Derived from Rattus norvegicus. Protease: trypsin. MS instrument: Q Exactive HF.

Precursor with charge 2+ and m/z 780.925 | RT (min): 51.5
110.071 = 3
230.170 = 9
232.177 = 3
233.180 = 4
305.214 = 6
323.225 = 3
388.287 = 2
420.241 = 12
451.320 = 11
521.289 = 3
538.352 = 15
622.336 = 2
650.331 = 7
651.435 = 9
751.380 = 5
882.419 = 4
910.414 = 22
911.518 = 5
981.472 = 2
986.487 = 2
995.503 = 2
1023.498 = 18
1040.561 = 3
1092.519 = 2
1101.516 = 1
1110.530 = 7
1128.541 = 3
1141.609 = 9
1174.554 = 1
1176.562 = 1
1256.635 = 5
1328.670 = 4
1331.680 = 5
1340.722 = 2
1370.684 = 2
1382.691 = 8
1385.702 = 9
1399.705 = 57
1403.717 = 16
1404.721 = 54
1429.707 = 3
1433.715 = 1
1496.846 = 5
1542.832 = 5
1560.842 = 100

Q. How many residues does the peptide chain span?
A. Its length is 8 residues.

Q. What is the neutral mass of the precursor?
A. It is 1559.835 Da, since (m/z − 1.00728) × 2 gives that value.

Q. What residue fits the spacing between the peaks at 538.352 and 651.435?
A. Observed difference: 113.083. Matching residue: leucine or isoleucine (L/I). Residue mass: 113.084.

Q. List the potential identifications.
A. [TMTpro]-DTEEMLSK[TMTpro] (prob. 99%)

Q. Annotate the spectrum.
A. y1 = 451.320, y2 = 538.352, y3 = 651.435, y5 = 911.518, y6 = 1040.561, y7 = 1141.609, b1 = 420.241, b2 = 521.289, b3 = 650.331, b5 = 910.414, b6 = 1023.498, b7 = 1110.530, b7-H2O = 1092.519, a3 = 622.336, a5 = 882.419, a6 = 995.503, p = 1560.842, tag ion = 305.214

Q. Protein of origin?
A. Charged multivesicular body protein 4B (Chmp4b, A0A8I5ZP83), residues 31 to 38; it is shared, with other genes numbering 1.

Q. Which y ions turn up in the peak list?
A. y1, y2, y3, y5, y6 and y7.

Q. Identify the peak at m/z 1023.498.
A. The peak at m/z 1023.498 is b6: the first 6 residues (DTEEML), charge 1+.